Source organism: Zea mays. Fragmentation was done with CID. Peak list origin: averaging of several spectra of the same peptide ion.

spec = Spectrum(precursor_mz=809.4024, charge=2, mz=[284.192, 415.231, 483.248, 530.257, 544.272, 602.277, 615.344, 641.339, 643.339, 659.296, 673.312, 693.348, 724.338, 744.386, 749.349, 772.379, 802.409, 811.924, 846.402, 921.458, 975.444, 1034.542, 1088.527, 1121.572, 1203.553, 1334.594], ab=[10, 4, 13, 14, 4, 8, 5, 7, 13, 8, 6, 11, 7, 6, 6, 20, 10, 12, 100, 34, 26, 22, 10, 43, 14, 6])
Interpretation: AVLMDLEPGTMDAVR, 99%
Mods: none; Molecular formula: C68H116N18O23S2; Calculated monoisotopic mass: 1616.7902 Da; Matched intensity: 59%; Order taken from the database: A1-V2, G9-R15
Ion assignments: 749.349 (y7); 846.402 (y8); 975.444 (y9); 1088.527 (y10); 1203.553 (y11); 602.277 (y11²⁺); 1334.594 (y12); 724.338 (y13²⁺); 284.192 (b3); 415.231 (b4); 530.257 (b5); 643.339 (b6); 772.379 (b7); 615.344 (a6); 744.386 (a7)